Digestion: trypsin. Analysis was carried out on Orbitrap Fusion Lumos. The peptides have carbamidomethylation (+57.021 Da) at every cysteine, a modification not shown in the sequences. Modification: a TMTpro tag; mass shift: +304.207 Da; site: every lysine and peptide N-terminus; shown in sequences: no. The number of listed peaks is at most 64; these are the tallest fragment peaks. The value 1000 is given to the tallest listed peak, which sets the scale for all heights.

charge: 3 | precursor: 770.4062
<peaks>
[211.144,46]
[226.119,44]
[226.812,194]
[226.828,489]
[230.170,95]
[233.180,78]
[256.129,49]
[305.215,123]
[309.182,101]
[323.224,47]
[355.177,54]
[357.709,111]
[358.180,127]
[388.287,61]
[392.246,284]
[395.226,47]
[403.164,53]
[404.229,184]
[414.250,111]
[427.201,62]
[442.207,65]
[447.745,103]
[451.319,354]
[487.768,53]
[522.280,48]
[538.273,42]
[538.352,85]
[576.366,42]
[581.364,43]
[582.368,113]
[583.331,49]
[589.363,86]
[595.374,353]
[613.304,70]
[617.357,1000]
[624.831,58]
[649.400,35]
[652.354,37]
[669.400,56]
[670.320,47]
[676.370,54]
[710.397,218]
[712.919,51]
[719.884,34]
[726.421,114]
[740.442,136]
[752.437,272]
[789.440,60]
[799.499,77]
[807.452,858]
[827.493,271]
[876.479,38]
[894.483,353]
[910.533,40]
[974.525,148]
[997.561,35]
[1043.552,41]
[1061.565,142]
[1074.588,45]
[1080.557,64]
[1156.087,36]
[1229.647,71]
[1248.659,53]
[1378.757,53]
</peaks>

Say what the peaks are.
211.144 is int PL; 226.119 is int PQ; 256.129 is int SPA; 305.215 is tag ion; 355.177 is int PAW; 358.180 is int PLM[+15.9949]; 392.246 is b1; 395.226 is y5-H2O²⁺; 403.164 is int M[+15.9949]SPA; 404.229 is y5²⁺; 442.207 is int SPAW; 447.745 is y6²⁺; 451.319 is y1; 538.352 is y2; 589.363 is a3; 595.374 is y3; 613.304 is int PLM[+15.9949]SPA; 617.357 is b3; 624.831 is y9²⁺; 670.320 is int PQPLM[+15.9949]S; 710.397 is y4; 789.440 is y5-H2O; 799.499 is a5; 807.452 is y5; 827.493 is b5; 876.479 is y6-H2O; 894.483 is y6; 910.533 is b6-CH4SO; 974.525 is b6; 997.561 is b7-CH4SO; 1043.552 is b7-H2O; 1061.565 is b7; 1080.557 is y7; 1229.647 is b9; 1248.659 is y9

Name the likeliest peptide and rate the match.
SPQPLM[+15.9949]SPAWSPDGSK (99%)

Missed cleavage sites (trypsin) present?
It has none.